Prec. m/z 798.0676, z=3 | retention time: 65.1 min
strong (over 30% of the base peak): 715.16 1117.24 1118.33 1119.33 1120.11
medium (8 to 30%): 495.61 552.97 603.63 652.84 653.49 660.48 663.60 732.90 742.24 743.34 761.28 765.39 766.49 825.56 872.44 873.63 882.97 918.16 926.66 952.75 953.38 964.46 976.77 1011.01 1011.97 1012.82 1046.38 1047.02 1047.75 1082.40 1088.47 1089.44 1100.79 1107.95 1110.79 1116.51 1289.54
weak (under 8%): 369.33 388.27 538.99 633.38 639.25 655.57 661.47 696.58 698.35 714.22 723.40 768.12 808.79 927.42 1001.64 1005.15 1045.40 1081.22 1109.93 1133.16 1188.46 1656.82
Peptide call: (tmtpro)-K(tmtpro)FGYTVSEENYMC(cam)R [strong]
PTMs: a TMTpro tag on the N-terminus, a TMTpro tag on K1 and carbamidomethylation on C13
Chemical formula: C93[13C]14H164N22[15N]4O31S2
Calculated mass: 2391.1848 Da
Share of listed intensity explained: 18%
Neutral mass: 2391.181 Da
Residues whose order the peaks leave open: F2-Y4, M12-C13
Ion assignments:
ion	m/z
y5	743.34
y6	872.44
y8	1088.47
b1(2+)	369.33
b4(2+)	552.97
b5(2+)	603.63
b6(2+)	652.84
b7(2+)	696.58
b8(2+)	761.28
b9(2+)	825.56
b10(2+)	882.97
b11(2+)	964.46
b13(2+)	1109.93
b10-H2O(2+)	873.63
b13-H2O(2+)	1100.79

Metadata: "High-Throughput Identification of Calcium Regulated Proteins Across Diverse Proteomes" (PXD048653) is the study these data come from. This one is from Homo sapiens. Proteome integral solubility alteration (PISA) thermal stability assays were used to find proteins whose thermostability changes with calcium, across human cell lysate, yeast lysate and mouse mitochondria. In these runs, HEK293T lysates treated with EGTA, calcium, magnesium or calcium plus magnesium were heated over a 42-62 °C gradient, and the soluble fractions were TMTpro-multiplexed and fractionated. HEK293T lysate mixed with EGTA, CaCl2, MgCl2 or both, heated 42-62 °C, soluble fraction collected; reduced, alkylated, SP3 cleanup, LysC/trypsin digestion, TMTpro labelling, fractionation; Orbitrap Eclipse LC-MS/MS. The protease used was trypsin. Instrument and fragmentation method: Orbitrap Eclipse, CID. MS2 resolution: low (0.5 m/z tolerance).